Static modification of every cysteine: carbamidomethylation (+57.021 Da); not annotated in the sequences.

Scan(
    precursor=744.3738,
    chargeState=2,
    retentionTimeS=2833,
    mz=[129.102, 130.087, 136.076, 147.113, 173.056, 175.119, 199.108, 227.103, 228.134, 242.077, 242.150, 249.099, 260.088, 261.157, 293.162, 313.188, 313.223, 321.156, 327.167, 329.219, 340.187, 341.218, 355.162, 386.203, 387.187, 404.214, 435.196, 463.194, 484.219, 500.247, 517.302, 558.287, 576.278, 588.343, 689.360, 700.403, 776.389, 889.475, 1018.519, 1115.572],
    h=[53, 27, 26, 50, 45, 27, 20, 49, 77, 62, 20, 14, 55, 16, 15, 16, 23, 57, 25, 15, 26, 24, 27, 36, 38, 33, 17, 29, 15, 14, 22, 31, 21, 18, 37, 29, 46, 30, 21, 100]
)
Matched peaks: 147.113 (y(1) +K) | 261.157 (y(2) +N) | 689.360 (y(6)) | 776.389 (y(7) +S) | 889.475 (y(8) +L) | 1018.519 (y(9) +E) | 1115.572 (y(10) +P) | 558.287 (y(10)^2) | 173.056 (b(1) +[Carbamyl]-E) | 260.088 (b(2) +S) | 129.102 (y(1)-H2O) | 130.087 (y(1)-NH3) | 500.247 (y(4)-NH3) | 242.077 (b(2)-H2O) | 355.162 (b(3)-H2O) | 199.108 (PE-CO internal) | 227.103 (PE internal) | 340.187 (LPE internal)
First choice: [Carbamyl]-ESLPELSTAQQNK
Confidence in the match: confident, 99%
Formula: C61H102N18O25
Theoretical neutral mass: 1486.7264 Da
Mass error: +4.5 ppm
Order taken from the database: T8-Q11

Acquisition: The biological material was derived from Homo sapiens. Experimental condition: clinical group: histologically normal; time: adult; material: CD4+ T cells; extract: basic reversed-phase peptide fractionation; method: basic reversed-phase fractionation, LTQ Orbitrap Elite; fraction: 21. Digest: trypsin. The fragmentation method was HCD.